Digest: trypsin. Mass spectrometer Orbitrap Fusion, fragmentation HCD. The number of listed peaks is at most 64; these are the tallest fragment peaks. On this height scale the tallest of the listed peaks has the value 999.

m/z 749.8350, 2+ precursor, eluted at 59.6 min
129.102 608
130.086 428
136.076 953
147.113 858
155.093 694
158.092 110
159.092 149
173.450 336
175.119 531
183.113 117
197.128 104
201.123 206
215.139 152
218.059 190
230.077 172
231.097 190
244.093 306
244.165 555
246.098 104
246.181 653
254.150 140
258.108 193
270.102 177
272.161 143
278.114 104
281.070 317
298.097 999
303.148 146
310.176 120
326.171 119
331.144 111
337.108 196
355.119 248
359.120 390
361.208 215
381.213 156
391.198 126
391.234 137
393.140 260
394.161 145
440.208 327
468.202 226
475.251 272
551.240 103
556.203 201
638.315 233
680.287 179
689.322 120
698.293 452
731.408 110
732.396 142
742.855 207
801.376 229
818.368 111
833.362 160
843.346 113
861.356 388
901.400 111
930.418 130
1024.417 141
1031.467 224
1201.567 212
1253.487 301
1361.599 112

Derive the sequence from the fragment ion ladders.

The neutral mass is 1497.655 Da for the 2+ precursor at m/z 749.8350.

Here is the y series, read from the C-terminus and starting from water plus a proton (19.018):
y1 147.113: +128.095 = K
y2 246.181: +99.068 = V
y3 361.208: +115.027 = D
y4 475.251: +114.043 = N
y5 638.315: +163.064 = Y
y6 801.376: +163.061 = Y
y7 930.418: +129.042 = E
y8 1031.467: +101.049 = T
y10 1201.567: +170.100 = a gap, perhaps A + V, or G + L/I
y11 1361.599: +160.032 = C(+57.02)
Spacing between the final y ion and MH+: 137.06 = H

In the b series, reading runs from the N-terminus and begins at a proton (1.007):
b2 298.097: +297.090 = a gap, perhaps C(+57.02) + H
b3 355.119: +57.022 = G
b4 468.202: +113.083 = L/I
b6 698.293: +230.091 = a gap, perhaps E + T, or M + V
b7 861.356: +163.063 = Y
b8 1024.417: +163.061 = Y
b10 1253.487: +229.070 = a gap, perhaps D + N
Between the last b ion and the whole peptide (MH+ - H2O): 227.17 = a gap, perhaps K + V

The assignment is HC(cam)GITEYYNDVK, and calculation gives its mass as 1497.656 Da. The masses do not tell L from I, so that choice is not read from the ladders.

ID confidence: 99%
Peak assignments: {"y1 +K": 147.113, "y2 +V": 246.181, "y3 +D": 361.208, "y4 +N": 475.251, "y5 +Y": 638.315, "y6 +Y": 801.376, "y7 +E": 930.418, "y8 +T": 1031.467, "y10 +GI": 1201.567, "y11 +C(cam)": 1361.599, "b2 +HC(cam)": 298.097, "b3 +G": 355.119, "b4 +I": 468.202, "b6 +TE": 698.293, "b7 +Y": 861.356, "b8 +Y": 1024.417, "b10 +ND": 1253.487, "y1-18": 129.102, "y1-17": 130.086, "b3-18": 337.108, "b5-18": 551.240, "b6-18": 680.287, "b7-18": 843.346, "a2": 270.102, "a4": 440.208, "a7": 833.362, "internal IT-18": 197.128, "internal IT": 215.139, "internal C(cam)G": 218.059, "internal ND": 230.077, "internal TE": 231.097, "internal GIT-18": 254.150, "internal GIT": 272.161, "internal YN": 278.114, "internal C(cam)GI": 331.144, "internal YND": 393.140, "internal TEY": 394.161, "internal YYND": 556.203, "imm. Y": 136.076}